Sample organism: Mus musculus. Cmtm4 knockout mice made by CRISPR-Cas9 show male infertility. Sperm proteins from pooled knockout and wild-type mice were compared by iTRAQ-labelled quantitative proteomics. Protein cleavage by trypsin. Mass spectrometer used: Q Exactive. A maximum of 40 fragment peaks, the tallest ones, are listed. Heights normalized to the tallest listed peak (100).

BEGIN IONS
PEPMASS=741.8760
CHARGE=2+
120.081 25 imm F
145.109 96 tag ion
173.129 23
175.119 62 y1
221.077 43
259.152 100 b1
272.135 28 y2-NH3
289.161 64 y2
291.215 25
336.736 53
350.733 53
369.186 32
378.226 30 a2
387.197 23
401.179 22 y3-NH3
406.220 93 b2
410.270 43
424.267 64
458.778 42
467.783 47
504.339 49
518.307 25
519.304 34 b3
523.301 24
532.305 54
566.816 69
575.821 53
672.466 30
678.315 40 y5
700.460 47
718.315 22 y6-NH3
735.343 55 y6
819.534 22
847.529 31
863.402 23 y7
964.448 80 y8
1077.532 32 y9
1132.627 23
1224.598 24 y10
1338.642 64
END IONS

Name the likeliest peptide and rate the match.
* (itraq4)-NFITQGPYENR (confident)

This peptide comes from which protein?
V-type proton ATPase subunit B, kidney isoform (Atp6v1b1, Q91YH6), residues 455 to 465 (other genes whose proteins hold it: 1).

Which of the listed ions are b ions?
b1, b2 and b3.

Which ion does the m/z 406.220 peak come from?
m/z: 406.220 | Ion: b2 | Description: the first 2 residues (NF), charge 1+